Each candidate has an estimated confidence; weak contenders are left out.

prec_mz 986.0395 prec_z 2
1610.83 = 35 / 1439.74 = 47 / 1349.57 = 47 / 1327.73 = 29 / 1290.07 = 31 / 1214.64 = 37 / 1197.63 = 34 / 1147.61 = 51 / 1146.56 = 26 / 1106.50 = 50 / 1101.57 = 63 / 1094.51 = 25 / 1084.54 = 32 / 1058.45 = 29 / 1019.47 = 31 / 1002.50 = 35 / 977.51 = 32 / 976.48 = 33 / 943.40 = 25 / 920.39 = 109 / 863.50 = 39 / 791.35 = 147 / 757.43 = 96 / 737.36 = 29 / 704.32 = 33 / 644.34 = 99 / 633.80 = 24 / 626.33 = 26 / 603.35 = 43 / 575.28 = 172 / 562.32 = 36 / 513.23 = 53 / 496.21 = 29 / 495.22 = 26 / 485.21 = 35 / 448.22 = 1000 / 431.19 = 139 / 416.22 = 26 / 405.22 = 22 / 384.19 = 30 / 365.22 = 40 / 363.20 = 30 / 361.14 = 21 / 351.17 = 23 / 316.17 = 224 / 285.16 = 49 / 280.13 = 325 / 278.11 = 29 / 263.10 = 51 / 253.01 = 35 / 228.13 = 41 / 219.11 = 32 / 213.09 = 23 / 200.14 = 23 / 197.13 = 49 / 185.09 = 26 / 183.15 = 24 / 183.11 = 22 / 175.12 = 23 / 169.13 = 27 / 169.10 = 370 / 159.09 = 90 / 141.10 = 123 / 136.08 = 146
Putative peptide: YIAGLAGNNQVILPVPAFN [90%]
Calculated monoisotopic mass: 1970.0625 Da | Explained intensity: 64% | Cleavages seen: 7 of 18 | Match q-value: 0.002 | Measured neutral mass: 1970.064 Da
Fragment annotation:
- 280.13: y2 +FN
- 351.17: y3 +A
- 448.22: y4 +P
- 644.34: y6 +PV
- 757.43: y7 +L
- 1002.50: b10
- 1101.57: b11 +V
- 1214.64: b12 +I
- 1327.73: b13 +L
- 263.10: y2-NH3
- 431.19: y4-NH3
- 1084.54: b11-NH3
- 1197.63: b12-NH3
- 141.10: int. PA-CO
- 169.10: int. PA
- 169.13: int. PV-CO
- 197.13: int. PV
- 200.14: int. QV-CO
- 219.11: int. AF
- 228.13: int. QV
- 316.17: int. PAF
- 365.22: int. PVPA
- 136.08: Y immonium

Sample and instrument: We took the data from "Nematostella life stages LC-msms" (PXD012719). This sample is of Nematostella vectensis origin. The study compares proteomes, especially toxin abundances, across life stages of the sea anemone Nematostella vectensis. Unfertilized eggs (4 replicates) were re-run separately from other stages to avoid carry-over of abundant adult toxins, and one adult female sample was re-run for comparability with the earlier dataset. The peptides result from digestion with trypsin. Data acquired on Q Exactive. Fragment m/z values are singly charged equivalents where a charge could be assigned, and as recorded otherwise.